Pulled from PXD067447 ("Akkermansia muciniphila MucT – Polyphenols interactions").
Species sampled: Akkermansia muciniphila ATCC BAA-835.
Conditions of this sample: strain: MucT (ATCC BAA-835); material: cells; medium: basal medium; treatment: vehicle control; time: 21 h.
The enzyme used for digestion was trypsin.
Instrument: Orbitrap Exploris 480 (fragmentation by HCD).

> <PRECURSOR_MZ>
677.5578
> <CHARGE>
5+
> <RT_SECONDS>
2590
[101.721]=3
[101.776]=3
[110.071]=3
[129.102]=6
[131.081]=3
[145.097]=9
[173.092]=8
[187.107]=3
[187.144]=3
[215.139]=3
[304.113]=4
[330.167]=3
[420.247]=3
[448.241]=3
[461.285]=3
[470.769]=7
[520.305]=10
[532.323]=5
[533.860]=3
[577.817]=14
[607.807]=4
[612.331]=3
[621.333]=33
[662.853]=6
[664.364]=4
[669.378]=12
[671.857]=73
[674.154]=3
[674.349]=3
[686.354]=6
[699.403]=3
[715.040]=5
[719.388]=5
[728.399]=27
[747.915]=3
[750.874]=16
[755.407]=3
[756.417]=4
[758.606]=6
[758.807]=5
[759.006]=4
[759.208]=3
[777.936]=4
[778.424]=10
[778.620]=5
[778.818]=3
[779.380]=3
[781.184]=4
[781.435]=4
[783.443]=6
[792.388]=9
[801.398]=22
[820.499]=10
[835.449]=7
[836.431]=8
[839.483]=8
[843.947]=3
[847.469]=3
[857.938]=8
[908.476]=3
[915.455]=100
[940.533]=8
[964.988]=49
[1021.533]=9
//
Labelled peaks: b17^2+ (915.46) | y13^2+ (671.86) | b18^2+ (964.99) | y12^2+ (621.33) | y14^2+ (728.40) | b15^2+ (801.40) | b14^2+ (750.87) | y11^2+ (577.82) | y6 (669.38) | y10^2+ (520.31) | int AT-28 (145.10) | b15-18^2+ (792.39) | b19^2+ (1021.53) | y9 (940.53) | b16^2+ (857.94) | y8 (839.48) | int AT (173.09) | y16^2+ (835.45) | y9^2+ (470.77) | b13^2+ (686.35) | y1-18 (129.10) | y13-18^2+ (662.85) | y5 (532.32) | b20^3+ (715.04) | y14-18^2+ (719.39) | y15^2+ (777.94) | int ESS (304.11) | immonium H (110.07) | int TL-28 (187.14) | precursor-17^5+ (674.15) | a2 (131.08) | int TL (215.14) | y4 (461.29) | y13^3+ (448.24) | precursor-17^5+ isotope (674.35) | int VET (330.17) | y12-18^2+ (612.33) | y8^2+ (420.25)
Peptide candidates:
* SAAESSRELRNAVETLDVITSDVTGIHATGRK, probability 90%
Precursor error: +2.5 ppm | Stretches of unproven order: S1-V13, G25-I26, T29-K32